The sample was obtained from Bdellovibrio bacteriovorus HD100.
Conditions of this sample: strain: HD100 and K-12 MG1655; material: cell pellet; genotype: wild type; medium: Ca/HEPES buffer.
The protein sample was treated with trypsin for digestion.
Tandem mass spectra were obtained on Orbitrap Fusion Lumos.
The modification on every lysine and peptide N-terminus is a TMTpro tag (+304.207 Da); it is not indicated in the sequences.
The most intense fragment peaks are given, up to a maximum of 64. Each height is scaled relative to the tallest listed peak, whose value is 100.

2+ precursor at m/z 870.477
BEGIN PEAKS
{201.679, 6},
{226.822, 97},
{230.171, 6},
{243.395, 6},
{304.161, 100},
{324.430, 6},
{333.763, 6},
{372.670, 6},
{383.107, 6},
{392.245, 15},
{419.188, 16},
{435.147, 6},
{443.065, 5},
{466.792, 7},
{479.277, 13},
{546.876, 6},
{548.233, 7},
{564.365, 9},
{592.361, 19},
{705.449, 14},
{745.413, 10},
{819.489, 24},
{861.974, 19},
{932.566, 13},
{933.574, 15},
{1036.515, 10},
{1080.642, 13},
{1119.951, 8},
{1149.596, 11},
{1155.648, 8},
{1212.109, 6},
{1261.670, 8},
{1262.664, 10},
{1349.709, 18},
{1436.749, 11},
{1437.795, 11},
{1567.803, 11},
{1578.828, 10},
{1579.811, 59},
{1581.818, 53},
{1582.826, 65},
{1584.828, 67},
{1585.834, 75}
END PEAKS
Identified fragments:
304.161  y2
819.489  b5
592.361  b3
861.974  precursor-NH3^2
419.188  y3
933.574  b6 isotope
392.245  b1
705.449  b4
479.277  b2
932.566  b6
1262.664  y10 isotope
564.365  a3
1261.670  y10
548.233  y4
Best match: SSLLNLFLEDER - 99%
Monoisotopic mass: 1738.9426 Da; Intensity explained: 32%; Cleavages seen: 9 of 11; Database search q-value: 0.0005; Protein: tRNA modification GTPase MnmE (mnmE, Q6MGL5); Protein positions: 240-251; Protein's organism: Bdellovibrio bacteriovorus